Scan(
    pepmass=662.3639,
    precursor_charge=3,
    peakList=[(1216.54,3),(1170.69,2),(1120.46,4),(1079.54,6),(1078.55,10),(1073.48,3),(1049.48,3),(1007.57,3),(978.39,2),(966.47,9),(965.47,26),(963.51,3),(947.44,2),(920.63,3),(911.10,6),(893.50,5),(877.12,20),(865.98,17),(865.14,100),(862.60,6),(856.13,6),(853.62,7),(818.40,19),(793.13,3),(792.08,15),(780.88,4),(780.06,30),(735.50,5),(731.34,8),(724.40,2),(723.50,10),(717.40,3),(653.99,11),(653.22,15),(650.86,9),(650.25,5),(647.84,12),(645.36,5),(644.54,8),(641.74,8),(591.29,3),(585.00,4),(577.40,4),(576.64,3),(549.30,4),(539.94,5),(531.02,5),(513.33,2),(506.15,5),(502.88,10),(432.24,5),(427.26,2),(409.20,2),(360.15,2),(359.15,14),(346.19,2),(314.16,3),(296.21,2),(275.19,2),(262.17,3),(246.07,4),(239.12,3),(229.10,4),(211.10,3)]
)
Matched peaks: a2 = 229.10 | b2-H2O = 239.12 | y2 = 262.17 | y5 2+ = 275.19 | b3 = 314.16 | b4-H2O = 409.20 | b4 = 427.26 | y9 2+ = 502.88 | y5 = 549.30 | y13 2+ = 723.50 | y14 2+ = 780.06 | y7 = 792.08 | y7 iso1 = 793.13 | b16 2+ = 862.60 | y16 2+ = 865.14 | b9-H2O = 963.51 | y11 = 1216.54
Likeliest peptide: (ac)-TIGILTKPDLVDKGTEDK
Confidence in the match: very likely
Monoisotopic mass: 1984.0728 Da
Precursor error: -1.5 ppm
Matched intensity: 39%
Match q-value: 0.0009
Residues whose order the peaks leave open: T1-I2, T6-K7, P8-D9, L10-V11, D12-K13, G14-E16, D17-K18

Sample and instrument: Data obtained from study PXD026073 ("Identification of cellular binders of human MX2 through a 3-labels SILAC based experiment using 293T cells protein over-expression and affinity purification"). The biological source of the sample is Homo sapiens. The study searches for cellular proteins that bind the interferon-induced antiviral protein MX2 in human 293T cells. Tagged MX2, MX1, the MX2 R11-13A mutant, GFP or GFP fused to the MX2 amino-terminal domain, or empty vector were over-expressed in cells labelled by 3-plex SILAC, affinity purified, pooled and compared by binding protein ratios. Conditions of this sample: strain: 293T; material: cell lysate; extract: streptavidin affinity purification. Enzymatic digestion was performed using trypsin. Spectra were acquired on LTQ Orbitrap Velos. MS2 resolution: low (0.5 m/z tolerance).